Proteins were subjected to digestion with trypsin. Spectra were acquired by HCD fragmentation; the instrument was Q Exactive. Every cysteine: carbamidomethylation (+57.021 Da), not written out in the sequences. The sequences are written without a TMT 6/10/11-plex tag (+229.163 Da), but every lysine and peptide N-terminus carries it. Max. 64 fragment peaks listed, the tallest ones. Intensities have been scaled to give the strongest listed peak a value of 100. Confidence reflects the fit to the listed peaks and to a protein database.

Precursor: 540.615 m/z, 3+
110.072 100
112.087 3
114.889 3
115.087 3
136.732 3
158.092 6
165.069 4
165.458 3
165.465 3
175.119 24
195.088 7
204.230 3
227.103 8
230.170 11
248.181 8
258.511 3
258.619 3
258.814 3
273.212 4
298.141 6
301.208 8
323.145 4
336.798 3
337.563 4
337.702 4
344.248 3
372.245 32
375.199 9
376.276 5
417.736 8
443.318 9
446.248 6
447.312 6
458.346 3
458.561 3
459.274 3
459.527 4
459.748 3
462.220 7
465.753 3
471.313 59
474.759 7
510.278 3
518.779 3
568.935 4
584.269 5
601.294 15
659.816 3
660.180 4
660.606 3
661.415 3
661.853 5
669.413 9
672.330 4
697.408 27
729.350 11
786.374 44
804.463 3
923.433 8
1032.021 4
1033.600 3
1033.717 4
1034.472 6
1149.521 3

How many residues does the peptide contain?
Residues: 14.

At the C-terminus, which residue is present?
Arginine, i.e. R.

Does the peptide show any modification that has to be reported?
Negative.

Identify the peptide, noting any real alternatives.
AAVPEHGGAPEAER
Probability correct: 0.99

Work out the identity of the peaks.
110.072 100 Imm-H
112.087 3 Imm-R-NH3
114.889 3 ?
115.087 3 ?
136.732 3 ?
158.092 6 y1-NH3
165.069 4 ?
165.458 3 ?
165.465 3 ?
175.119 24 y1
195.088 7 internal-HG
204.230 3 ?
227.103 8 internal-PE
230.170 11 cleaved tag
248.181 8 ?
258.511 3 ?
258.619 3 ?
258.814 3 ?
273.212 4 a1
298.141 6 internal-APE
301.208 8 b1
323.145 4 internal-HGGA
336.798 3 ?
337.563 4 ?
337.702 4 ?
344.248 3 a2
372.245 32 b2
375.199 9 y3
376.276 5 ?
417.736 8 b6 2+
443.318 9 a3
446.248 6 b7 2+
447.312 6 ?
458.346 3 ?
458.561 3 ?
459.274 3 ?
459.527 4 ?
459.748 3 ?
462.220 7 y9 2+
465.753 3 b8-H2O 2+
471.313 59 b3
474.759 7 b8 2+
510.278 3 b9 2+
518.779 3 ?
568.935 4 ?
584.269 5 y5-NH3
601.294 15 y5
659.816 3 ?
660.180 4 ?
660.606 3 ?
661.415 3 ?
661.853 5 ?
669.413 9 a5
672.330 4 y6
697.408 27 b5
729.350 11 y7
786.374 44 y8
804.463 3 ?
923.433 8 y9
1032.021 4 ?
1033.600 3 ?
1033.717 4 ?
1034.472 6 y10-H2O
1149.521 3 y11

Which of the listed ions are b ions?
b1, b2, b3, b5, b6, b7, b8 and b9.

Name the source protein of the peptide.
Krueppel-like factor 9 (Klf9, O35739), residues 22 to 35.